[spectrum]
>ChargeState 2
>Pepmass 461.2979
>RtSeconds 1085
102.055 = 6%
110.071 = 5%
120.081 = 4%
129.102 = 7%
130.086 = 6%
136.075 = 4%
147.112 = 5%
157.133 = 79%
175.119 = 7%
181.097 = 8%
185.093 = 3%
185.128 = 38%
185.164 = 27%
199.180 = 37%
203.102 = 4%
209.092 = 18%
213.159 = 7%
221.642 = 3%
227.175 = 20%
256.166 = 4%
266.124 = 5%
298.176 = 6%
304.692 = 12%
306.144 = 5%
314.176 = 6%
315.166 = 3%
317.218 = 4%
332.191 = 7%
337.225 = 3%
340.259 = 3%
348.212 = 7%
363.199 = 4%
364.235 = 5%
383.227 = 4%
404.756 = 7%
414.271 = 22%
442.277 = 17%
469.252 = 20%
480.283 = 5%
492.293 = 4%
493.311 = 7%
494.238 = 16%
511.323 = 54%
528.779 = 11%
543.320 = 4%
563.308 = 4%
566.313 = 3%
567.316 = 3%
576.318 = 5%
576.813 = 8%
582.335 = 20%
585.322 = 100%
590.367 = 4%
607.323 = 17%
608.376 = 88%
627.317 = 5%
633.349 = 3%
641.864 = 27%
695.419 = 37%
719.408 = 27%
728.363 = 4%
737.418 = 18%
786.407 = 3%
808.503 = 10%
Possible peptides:
1) LLLLHQGK, 99%
Mods: none
Molecular formula: C43H76N12O10
Calculated monoisotopic mass: 920.5807 Da
Intensity explained: 22%
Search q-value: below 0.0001
Taxon: Akkermansia muciniphila
Observed mass: 920.581 Da
Residues the ladder does not order: Q6-G7
Peak labels: y1 (147.112); y3 (332.191); y4 (469.252); y5 (582.335); y6 (695.419); y6++ (348.212); y7 (808.503); y7++ (404.756); b2 (227.175); b3 (340.259); y1-H2O (129.102); y1-NH3 (130.086); y3-NH3 (315.166); a2 (199.180); int LLH (364.235); int LLHQ (492.293); H immonium (110.071)
Apparently also in the isolation window: AIEPPPGIK, 2+, precursor 461.27. Ions: b2 (185.128); y3 (317.218); y4 (414.271); y5 (511.323); y6 (608.376); y7 (737.418)

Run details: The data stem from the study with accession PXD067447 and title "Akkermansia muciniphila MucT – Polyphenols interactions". Sample species: Akkermansia muciniphila ATCC BAA-835. Sample details: strain: MucT (ATCC BAA-835); material: cells; medium: basal medium; treatment: vehicle control; time: 21 h. The sample was digested using trypsin. Spectra were acquired by HCD fragmentation; the instrument was Orbitrap Exploris 480.